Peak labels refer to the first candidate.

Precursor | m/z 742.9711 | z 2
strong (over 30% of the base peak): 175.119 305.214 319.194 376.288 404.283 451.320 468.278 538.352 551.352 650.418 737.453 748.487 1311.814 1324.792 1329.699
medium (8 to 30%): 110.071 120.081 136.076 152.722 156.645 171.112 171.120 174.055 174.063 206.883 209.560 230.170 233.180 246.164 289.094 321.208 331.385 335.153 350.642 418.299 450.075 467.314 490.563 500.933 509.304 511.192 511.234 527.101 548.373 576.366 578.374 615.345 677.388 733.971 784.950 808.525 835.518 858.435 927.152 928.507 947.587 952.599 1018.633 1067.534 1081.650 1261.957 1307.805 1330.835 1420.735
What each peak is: none made
Match: unidentified
Precursor neutral mass: 1483.928 Da

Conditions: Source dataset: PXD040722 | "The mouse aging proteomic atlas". Sampled organism(s): Mus musculus. Sample details: strain: C57BL/6J; genotype: wild type; mixed in run: ages 6, 15, 24 and 30 months. The peptides result from digestion with trypsin. Instrument: Orbitrap Fusion Lumos.